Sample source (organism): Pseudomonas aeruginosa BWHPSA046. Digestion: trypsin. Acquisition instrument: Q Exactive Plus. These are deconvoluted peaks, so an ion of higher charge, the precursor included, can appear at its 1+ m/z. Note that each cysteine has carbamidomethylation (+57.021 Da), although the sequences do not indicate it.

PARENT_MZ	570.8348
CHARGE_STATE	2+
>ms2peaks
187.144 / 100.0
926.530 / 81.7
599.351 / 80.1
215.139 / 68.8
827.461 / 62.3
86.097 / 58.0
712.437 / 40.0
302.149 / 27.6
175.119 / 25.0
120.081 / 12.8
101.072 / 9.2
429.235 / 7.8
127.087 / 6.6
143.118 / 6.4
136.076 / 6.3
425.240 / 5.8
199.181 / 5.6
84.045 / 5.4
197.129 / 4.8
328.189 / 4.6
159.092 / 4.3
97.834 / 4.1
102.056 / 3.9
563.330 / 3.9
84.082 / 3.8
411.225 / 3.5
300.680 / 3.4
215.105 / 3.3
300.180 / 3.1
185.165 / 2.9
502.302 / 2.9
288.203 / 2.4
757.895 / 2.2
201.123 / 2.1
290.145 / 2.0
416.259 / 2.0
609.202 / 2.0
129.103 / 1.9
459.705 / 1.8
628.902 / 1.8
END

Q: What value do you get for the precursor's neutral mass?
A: Applying (m/z − 1.00728) × 2 yields 1139.655 Da.

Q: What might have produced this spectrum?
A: TLVDLPVLDR, probability 0.99

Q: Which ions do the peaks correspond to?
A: 86.097 is L/I immonium, 175.119 is y1, 187.144 is a2, 197.129 is b2-H2O, 215.139 is b2, 290.145 is y2, 300.180 is y5^2+, 328.189 is internal-LVD, 411.225 is b4-H2O, 425.240 is internal-VDLP, 429.235 is b4, 502.302 is y4, 599.351 is y5, 712.437 is y6, 827.461 is y7, 926.530 is y8

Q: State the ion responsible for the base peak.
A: m/z 187.144 is labelled a2, which refers to the first 2 residues (TL), charge 1+, minus CO.